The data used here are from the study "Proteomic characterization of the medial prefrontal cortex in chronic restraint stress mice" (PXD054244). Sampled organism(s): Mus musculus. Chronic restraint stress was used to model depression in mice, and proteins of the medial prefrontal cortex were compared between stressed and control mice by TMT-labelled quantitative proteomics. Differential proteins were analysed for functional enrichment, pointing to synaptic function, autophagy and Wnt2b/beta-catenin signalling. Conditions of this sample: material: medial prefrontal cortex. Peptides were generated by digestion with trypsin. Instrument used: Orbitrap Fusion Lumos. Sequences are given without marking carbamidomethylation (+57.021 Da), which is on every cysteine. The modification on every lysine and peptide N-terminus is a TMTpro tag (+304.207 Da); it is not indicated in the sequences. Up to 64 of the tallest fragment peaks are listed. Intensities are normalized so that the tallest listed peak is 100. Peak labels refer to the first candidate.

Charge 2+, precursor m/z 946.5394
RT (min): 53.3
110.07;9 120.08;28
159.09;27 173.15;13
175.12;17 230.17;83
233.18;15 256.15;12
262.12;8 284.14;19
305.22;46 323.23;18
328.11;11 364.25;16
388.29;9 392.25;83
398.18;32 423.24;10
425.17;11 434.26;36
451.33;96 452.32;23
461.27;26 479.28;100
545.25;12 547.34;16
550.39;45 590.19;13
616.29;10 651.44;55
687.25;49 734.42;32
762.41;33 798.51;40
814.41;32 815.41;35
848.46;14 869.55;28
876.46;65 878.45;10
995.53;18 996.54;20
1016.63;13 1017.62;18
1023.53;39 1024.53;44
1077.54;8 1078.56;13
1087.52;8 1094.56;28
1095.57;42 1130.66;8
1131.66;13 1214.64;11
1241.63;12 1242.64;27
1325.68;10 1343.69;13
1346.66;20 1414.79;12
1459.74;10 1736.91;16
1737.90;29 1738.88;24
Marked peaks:
* 451.33 = y1
* 550.39 = y2
* 651.44 = y3
* 798.51 = y4
* 869.55 = y5
* 1016.63 = y6
* 1130.66 = y7
* 392.25 = b1
* 479.28 = b2
* 762.41 = b4
* 876.46 = b5
* 1023.53 = b6
* 1094.56 = b7
* 1241.63 = b8
* 461.27 = b2-18
* 1077.54 = b7-17
* 364.25 = a1
* 734.42 = a4
* 848.46 = a5
* 995.53 = a6
* 256.15 = internal PW-28
* 262.12 = internal NF
* 284.14 = internal PW
* 398.18 = internal PWN
* 545.25 = internal PWNF
* 616.29 = internal PWNFA
* 120.08 = Imm-F
* 159.09 = Imm-W
* 305.22 = intact tag
* 996.54 = a6+i
* 1024.53 = b6+i
Top hit: SSPWNFAFTVK (99%)
Chemical formula: C78[13C]14H136N16[15N]4O22 | Calculated mass: 1891.0489 Da | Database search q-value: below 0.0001 | Organism: Mus musculus | Neutral mass: 1891.064 Da | Order not shown by the fragments: P3-W4